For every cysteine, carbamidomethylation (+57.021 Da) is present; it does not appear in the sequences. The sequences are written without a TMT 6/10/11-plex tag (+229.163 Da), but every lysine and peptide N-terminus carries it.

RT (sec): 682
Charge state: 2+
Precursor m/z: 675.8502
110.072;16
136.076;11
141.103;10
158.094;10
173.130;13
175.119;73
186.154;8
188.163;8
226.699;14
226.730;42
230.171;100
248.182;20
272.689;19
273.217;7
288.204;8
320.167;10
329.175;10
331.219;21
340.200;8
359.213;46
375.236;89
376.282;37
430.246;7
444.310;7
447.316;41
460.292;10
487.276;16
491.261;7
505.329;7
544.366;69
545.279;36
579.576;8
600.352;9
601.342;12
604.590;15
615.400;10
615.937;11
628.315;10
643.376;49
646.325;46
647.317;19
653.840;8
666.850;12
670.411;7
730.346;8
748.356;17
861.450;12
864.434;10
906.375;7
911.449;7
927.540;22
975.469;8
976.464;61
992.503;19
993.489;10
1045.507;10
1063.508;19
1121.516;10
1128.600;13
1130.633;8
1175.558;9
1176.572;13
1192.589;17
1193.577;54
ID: EQCTLDSIR
Assignment confidence: very likely
Also possible: none
PTMs: only the fixed ones | Monoisotopic mass: 1349.6812 Da | Error: +3.4 ppm | Explained intensity: 44% | Bonds covered: 8 of 8 | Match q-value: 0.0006 | Neutral mass: 1349.686 Da | Residues the ladder does not order: none
Peak identities: 158.094 (y1-NH3), 175.119 (y1), 230.171 (intact tag), 288.204 (y2), 331.219 (a1), 359.213 (b1), 375.236 (y3), 487.276 (b2), 647.317 (b3), 666.850 (precursor-H2O^2), 730.346 (b4-H2O), 748.356 (b4), 861.450 (b5), 864.434 (y7), 975.469 (y8-NH3), 976.464 (b6), 992.503 (y8), 993.489 (y8 13C), 1045.507 (b7-H2O), 1063.508 (b7), 1176.572 (b8)

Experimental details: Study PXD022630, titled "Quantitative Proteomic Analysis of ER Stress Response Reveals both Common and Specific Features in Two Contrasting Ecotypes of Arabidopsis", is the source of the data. Taxon: Arabidopsis thaliana. Experimental condition: material: whole seedlings. The peptides result from digestion with trypsin. These are HCD spectra acquired on Q Exactive.